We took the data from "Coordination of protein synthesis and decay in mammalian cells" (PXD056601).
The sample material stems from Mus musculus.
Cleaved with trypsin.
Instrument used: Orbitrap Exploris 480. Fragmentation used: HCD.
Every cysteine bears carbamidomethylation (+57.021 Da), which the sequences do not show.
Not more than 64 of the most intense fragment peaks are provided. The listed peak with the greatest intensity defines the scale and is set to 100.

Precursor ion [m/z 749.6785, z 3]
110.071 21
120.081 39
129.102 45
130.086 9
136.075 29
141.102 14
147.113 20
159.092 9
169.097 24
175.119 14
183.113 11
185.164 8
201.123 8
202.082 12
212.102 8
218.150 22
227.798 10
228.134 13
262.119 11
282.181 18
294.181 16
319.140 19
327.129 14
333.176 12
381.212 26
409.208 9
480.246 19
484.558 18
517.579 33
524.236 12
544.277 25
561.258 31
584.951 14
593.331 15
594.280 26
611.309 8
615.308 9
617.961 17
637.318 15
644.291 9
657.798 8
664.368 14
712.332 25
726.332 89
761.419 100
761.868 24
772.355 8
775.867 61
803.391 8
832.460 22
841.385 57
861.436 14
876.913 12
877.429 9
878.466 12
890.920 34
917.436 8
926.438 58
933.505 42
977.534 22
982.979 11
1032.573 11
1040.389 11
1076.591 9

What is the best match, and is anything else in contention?
NSDPNDPNGEMVVQLLDDFK, very strong

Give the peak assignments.
120.081 F immonium, 129.102 y1-H2O, 130.086 y1-NH3, 147.113 y1, 202.082 b2, 294.181 y2, 409.208 y3, 524.236 y4, 637.318 y5, 861.436 y7-NH3, 878.466 y7, 917.436 y16^2, 977.534 y8, 1040.389 b10, 1076.591 y9
Likely interfering peptide: DDLKGDLSGHFEHVMVALVTAPALFDAK, charge 4, m/z 749.89; its peaks: 218.150 y2, 333.176 y3, 480.246 y4, 593.331 y5, 644.291 b6, 664.368 y6, 761.419 y7, 832.460 y8, 933.505 y9, 1032.573 y10